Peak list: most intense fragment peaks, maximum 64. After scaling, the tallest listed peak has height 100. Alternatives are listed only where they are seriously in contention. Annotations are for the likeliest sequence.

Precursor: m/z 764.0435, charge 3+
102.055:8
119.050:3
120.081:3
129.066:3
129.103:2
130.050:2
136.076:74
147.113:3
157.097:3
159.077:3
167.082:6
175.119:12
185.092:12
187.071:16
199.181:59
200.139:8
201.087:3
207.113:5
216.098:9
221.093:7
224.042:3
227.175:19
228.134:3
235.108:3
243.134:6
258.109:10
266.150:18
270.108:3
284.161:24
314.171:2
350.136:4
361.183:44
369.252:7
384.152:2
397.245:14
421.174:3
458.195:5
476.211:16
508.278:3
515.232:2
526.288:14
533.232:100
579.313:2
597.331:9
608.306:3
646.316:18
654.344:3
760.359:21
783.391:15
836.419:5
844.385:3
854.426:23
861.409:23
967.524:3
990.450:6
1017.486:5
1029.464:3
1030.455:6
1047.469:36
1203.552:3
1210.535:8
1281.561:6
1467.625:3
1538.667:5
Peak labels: 175.119 -> y1, 361.183 -> y3, 476.211 -> y4, 533.232 -> y5, 646.316 -> y6, 760.359 -> y7, 861.409 -> y8, 990.450 -> y9, 1047.469 -> y10, 1210.535 -> y11, 1281.561 -> y12, 1467.625 -> y14, 1538.667 -> y15, 227.175 -> b2, 458.195 -> y4-H2O, 844.385 -> y8-NH3, 1029.464 -> y10-H2O, 515.232 -> y10-H2O^2, 199.181 -> a2, 129.066 -> int. AG, 157.097 -> int. PS-CO, 159.077 -> int. GE-CO, 167.082 -> int. PS-H2O, 185.092 -> int. PS, 187.071 -> int. GE, 200.139 -> int. NI-CO, 201.087 -> int. EA, 207.113 -> int. AY-CO, 216.098 -> int. TN, 221.093 -> int. YG, 228.134 -> int. NI, 235.108 -> int. AY, 243.134 -> int. LE, 258.109 -> int. EAG, 266.150 -> int. PSV-H2O, 284.161 -> int. PSV, 314.171 -> int. LEA, 350.136 -> int. YGE, 397.245 -> int. IPSV, 421.174 -> int. GEAY, 526.288 -> int. PSVLE, 102.055 -> immonium E, 136.076 -> immonium Y
ID: LIPSVLEAGEAYGETNIGN[Deamidated]GER (confidence 99%)
Mods: deamidation on N19
Precursor error: -1.7 ppm
Backbone bonds with an ion: 14 of 21
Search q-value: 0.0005
Taxon: Bacillus subtilis
Order not shown by the fragments: P3-E7, G9-E10, G20-E21

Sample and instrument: Species sampled: Bacillus subtilis subsp. subtilis str. 168. The sample: strain: 168. The digesting enzyme was trypsin. Which instrument? Q Exactive.